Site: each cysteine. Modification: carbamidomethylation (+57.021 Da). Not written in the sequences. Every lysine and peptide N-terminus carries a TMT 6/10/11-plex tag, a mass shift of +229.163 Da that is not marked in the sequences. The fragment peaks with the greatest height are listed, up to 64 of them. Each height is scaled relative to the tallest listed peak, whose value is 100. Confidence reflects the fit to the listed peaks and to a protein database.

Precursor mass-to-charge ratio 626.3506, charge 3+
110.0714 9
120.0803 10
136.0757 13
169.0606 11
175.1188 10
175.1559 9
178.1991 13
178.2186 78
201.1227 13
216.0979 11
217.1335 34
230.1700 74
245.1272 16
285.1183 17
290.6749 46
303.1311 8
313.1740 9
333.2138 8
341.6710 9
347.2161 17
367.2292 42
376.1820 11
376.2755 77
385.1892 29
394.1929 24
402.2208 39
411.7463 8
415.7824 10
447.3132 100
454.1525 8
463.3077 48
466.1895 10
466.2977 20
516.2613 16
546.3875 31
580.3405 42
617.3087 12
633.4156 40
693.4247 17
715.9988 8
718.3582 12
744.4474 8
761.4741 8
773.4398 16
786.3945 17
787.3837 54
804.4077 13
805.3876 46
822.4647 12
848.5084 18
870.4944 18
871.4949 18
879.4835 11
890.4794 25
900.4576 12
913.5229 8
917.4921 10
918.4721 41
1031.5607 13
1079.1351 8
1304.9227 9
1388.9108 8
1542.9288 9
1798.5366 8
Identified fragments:
y1+ 376.2755
y2+ 463.3077
y4+ 773.4398
y5+ 870.4944
b1+ 367.2292
b2+ 466.2977
b3+ 580.3405
b3++ 290.6749
b4+ 693.4247
b4++ 347.2161
b5+ 822.4647
b6+ 879.4835
immonium H 110.0714
immonium F 120.0803
immonium Y 136.0757
cleaved tag 230.1700
y5+ isotope 871.4949
Likeliest peptide: HVNLEGQPFYSK
Match probability: 99%
Molecular formula: C81[13C]8H135N19[15N]2O23; Precursor mass error: +2.7 ppm; From protein: LIM domain-binding protein 3 (Ldb3, Q9JKS4); Species: Mus musculus; Termini: one end was not made by the enzyme

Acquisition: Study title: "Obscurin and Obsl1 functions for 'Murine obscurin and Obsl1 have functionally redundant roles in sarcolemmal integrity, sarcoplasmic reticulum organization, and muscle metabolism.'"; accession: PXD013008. Origin (species): Mus musculus. Conditions of this sample: run type: fraction series; material: tibialis anterior muscle. Protease used: trypsin. Note that the data were acquired on LTQ Orbitrap Elite with HCD fragmentation.